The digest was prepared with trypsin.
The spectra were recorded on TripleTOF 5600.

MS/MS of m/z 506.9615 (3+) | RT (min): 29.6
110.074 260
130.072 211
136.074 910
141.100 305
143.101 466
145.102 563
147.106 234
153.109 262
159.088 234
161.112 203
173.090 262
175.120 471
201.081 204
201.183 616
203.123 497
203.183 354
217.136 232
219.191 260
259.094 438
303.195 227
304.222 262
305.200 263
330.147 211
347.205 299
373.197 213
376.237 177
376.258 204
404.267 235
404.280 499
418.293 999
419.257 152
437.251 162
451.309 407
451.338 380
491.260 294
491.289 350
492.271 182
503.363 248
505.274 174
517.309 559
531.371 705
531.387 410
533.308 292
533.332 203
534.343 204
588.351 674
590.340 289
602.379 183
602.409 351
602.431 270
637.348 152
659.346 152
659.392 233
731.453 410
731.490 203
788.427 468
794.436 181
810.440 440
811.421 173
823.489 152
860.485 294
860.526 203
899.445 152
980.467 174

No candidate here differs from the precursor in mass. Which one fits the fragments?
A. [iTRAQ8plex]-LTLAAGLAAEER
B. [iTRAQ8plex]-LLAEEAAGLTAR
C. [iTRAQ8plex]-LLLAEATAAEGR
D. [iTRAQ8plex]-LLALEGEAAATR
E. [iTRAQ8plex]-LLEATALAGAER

Candidate B.

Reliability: 0.99
Identified fragments:
y1 175.12
y3 347.21
b1 418.29
y5 517.31
b2 531.39
y6 588.35
b3 602.41
y7 659.39
b4 731.45
y8 788.43
y9-H2O 899.45